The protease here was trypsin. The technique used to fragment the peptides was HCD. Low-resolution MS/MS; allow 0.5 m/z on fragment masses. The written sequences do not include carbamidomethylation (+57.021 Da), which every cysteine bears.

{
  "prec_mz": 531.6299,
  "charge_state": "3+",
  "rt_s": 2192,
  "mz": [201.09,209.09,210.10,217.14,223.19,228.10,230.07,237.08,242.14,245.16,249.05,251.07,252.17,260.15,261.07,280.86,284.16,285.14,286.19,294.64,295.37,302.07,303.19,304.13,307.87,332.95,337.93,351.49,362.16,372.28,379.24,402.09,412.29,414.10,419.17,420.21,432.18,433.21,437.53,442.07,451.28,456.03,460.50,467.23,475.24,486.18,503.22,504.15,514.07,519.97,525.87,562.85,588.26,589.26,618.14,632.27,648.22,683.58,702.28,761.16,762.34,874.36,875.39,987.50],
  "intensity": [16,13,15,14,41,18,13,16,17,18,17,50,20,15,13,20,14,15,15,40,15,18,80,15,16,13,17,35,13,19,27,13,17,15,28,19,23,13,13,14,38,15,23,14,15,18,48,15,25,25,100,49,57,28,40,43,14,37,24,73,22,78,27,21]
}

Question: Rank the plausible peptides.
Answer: QVLQHIIEEAEKR (almost certain, 99%)

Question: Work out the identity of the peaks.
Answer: 210.10 b2-18, 228.10 b2, 285.14 y2-18, 303.19 y2, 432.18 y3, 486.18 y4-17, 503.22 y4, 504.15 y4+i, 525.87 parent-18(3+), 562.85 y9(2+), 588.26 b5-18, 632.27 y5, 683.58 y11(2+), 874.36 y7, 875.39 y7+i, 987.50 y8

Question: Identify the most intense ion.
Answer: At m/z 525.87: parent-18(3+), corresponding to the whole peptide after loss of water.